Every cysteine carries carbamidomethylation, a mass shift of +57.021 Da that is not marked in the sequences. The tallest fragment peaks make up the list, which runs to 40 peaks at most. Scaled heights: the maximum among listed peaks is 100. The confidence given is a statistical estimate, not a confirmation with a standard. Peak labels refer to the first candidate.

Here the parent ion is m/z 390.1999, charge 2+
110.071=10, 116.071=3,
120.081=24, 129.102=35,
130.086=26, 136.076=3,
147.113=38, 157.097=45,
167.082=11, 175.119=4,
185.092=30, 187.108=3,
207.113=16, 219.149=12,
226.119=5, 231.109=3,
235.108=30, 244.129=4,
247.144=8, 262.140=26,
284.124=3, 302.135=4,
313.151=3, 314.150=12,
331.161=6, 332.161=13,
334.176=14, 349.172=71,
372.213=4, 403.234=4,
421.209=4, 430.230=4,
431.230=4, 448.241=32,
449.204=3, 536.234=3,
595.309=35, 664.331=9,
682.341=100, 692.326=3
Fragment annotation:
120.081  F immonium
129.102  y1-H2O+
130.086  y1-NH3+
147.113  y1+
157.097  a2+
167.082  b2-H2O+
185.092  b2+
187.108  int. VS
207.113  int. SF-CO
219.149  int. FV-CO
235.108  int. SF
244.129  y2-H2O+
247.144  int. FV
262.140  y2+
284.124  int. VSD-H2O
302.135  int. VSD
314.150  b3-H2O+
331.161  y3-H2O+
332.161  b3+
334.176  int. SFV
349.172  y3+
403.234  a4+
421.209  int. SFVS
430.230  y4-H2O+
431.230  b4+
448.241  y4+
449.204  int. FVSD
595.309  y5+
664.331  y6-H2O+
682.341  y6+
Assignment: PSFVSDK
Chance of being right: 99%
Molecular formula: C35H54N8O12 | Matched intensity: 94% | Backbone bonds with an ion: 6 of 6 | Neutral mass: 778.385 Da

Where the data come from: The sample was sourced from Mus musculus. Experimental condition: material: blood plasma. Proteins were cut into peptides with trypsin. Fragmentation technique: HCD.